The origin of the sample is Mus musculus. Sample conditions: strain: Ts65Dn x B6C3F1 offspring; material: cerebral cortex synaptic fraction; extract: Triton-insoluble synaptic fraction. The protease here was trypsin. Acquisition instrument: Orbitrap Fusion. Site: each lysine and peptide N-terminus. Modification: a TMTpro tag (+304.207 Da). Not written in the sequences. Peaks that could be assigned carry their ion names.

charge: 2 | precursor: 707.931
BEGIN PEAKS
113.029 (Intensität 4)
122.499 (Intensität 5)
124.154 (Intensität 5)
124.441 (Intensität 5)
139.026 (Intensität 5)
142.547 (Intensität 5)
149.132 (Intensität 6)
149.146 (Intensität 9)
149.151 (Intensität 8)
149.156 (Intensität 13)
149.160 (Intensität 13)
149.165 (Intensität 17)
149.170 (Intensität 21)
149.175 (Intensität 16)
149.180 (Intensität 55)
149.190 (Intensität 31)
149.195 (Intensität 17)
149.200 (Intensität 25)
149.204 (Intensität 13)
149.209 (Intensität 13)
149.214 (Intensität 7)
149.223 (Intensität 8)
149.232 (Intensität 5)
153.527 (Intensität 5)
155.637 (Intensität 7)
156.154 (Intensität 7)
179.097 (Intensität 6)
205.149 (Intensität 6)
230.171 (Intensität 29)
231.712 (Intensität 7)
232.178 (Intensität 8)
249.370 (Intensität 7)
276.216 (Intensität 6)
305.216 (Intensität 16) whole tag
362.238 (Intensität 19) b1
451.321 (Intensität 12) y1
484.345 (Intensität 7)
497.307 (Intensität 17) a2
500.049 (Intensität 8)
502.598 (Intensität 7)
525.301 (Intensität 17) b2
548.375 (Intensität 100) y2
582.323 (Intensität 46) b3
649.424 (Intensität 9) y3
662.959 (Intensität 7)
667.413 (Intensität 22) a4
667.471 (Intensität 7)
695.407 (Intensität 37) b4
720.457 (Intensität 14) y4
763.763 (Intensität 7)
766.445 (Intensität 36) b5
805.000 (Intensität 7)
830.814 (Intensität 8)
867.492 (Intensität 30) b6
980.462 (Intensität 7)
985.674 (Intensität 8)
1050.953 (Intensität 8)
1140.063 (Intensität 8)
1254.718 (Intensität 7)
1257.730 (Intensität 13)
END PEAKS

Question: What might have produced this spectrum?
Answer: GYGIATPK
Confidence: 99%

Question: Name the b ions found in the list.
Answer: b1, b2, b3, b4, b5 and b6.

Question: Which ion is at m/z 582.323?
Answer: You are looking at b3 at m/z 582.323, which corresponds to the first 3 residues (GYG), charge 1+.